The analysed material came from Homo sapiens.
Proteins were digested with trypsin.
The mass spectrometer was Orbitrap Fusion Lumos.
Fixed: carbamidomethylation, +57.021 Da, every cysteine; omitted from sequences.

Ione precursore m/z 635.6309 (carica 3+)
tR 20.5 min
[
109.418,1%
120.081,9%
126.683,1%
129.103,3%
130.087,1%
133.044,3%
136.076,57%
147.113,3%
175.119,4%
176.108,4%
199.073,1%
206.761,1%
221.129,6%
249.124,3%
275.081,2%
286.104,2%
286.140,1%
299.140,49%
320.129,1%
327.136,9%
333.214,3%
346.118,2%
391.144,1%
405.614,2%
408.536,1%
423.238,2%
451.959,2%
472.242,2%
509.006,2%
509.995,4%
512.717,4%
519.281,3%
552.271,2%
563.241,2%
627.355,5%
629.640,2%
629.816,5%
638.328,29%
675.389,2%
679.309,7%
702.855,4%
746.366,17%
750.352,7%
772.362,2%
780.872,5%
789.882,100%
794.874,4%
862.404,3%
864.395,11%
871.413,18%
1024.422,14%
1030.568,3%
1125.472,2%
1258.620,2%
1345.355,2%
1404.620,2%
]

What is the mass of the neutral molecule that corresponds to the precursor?
1903.871 Da, the result of (m/z minus 1.00728) times 3.

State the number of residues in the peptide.
15 amino acid residues.

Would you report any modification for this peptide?
No reportable modification.

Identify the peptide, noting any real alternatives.
YYSSEPNNLREEFTR [secure, 99%]

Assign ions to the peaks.
789.882 is y13²⁺; 136.076 is imm(Y); 299.140 is a2; 638.328 is y10²⁺; 871.413 is y14²⁺; 746.366 is y12²⁺; 120.081 is imm(F); 327.136 is b2; 221.129 is int FT-CO; 780.872 is y13-H2O²⁺; 629.816 is y10-NH3²⁺; 175.119 is y1; 702.855 is y11²⁺; 862.404 is y14-H2O²⁺; 249.124 is int FT; 423.238 is y3; 1258.620 is y10-NH3

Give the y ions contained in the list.
y1, y3, y10, y11, y12, y13 and y14.

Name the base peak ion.
m/z 789.882 is labelled y13²⁺, which refers to the last 13 residues (SSEPNNLREEFTR), charge 2+.

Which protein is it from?
Band 4.1-like protein 4B (EPB41L4B, Q9H329), residues 164 to 178.